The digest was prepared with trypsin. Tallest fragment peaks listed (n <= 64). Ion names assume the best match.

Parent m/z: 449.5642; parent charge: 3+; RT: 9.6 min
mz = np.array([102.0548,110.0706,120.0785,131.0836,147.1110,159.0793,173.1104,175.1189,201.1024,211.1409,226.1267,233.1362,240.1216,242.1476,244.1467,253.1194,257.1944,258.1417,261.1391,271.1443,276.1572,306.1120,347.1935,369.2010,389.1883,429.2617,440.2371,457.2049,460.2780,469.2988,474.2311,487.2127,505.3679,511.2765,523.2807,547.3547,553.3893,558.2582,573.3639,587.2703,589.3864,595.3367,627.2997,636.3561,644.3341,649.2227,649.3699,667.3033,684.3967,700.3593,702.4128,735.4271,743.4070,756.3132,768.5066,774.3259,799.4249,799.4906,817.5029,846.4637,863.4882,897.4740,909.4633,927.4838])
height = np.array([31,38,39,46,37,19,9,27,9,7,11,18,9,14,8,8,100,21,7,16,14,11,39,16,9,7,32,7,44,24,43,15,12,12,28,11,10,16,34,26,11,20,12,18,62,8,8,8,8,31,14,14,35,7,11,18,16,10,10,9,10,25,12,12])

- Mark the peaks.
  y1: 147.11
y2: 276.16
y3: 347.19
y4: 460.28
y5: 573.36
y6: 702.41
b4: 487.21
b5: 558.26
b7: 774.33
y2-H2O: 258.14
y6-H2O: 684.40
b7-H2O: 756.31
imm(E): 102.05

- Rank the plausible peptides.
    NKEDASELLAEK - almost certain

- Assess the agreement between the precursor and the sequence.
  Error in ppm: -1.3 (calculated m/z 449.5648).

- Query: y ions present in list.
  y1, y2, y3, y4, y5 and y6.

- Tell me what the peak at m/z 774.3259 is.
  m/z 774.3259: b7, the first 7 residues (NKEDASE), charge 1+.